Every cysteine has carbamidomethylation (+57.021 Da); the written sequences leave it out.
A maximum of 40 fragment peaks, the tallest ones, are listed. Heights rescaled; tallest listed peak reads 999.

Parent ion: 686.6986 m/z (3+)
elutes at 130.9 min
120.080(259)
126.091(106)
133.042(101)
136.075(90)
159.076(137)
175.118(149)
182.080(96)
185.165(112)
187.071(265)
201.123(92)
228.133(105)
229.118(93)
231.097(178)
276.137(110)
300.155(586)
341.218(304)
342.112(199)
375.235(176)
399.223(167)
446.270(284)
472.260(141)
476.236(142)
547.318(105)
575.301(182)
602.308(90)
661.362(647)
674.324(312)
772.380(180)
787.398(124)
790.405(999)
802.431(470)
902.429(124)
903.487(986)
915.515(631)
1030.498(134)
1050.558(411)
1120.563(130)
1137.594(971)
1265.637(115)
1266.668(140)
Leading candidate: (+42.01)-LGKMSDLDQILNLVEEAK
Estimated probability: 0.45
Competing matches: LGK(+42.01)MSDLDQILNLVEEAK - 0.40
The doubt is over which residue is modified.
Annotation for the leading candidate:
120.080(259) ?
126.091(106) ?
133.042(101) ?
136.075(90) ?
159.076(137) ?
175.118(149) ?
182.080(96) ?
185.165(112) ?
187.071(265) ?
201.123(92) y2-NH3
228.133(105) ?
229.118(93) ?
231.097(178) ?
276.137(110) ?
300.155(586) ?
341.218(304) b3
342.112(199) ?
375.235(176) ?
399.223(167) ?
446.270(284) ?
472.260(141) b4
476.236(142) y4
547.318(105) ?
575.301(182) y5
602.308(90) ?
661.362(647) ?
674.324(312) b6
772.380(180) ?
787.398(124) b7
790.405(999) ?
802.431(470) y7
902.429(124) b8
903.487(986) ?
915.515(631) y8
1030.498(134) b9
1050.558(411) ?
1120.563(130) ?
1137.594(971) ?
1265.637(115) ?
1266.668(140) ?

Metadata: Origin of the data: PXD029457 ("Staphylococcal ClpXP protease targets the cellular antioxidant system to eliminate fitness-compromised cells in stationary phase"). Sample organism: Staphylococcus aureus. Peptides were generated by digestion with trypsin. Measured on Orbitrap Fusion Lumos.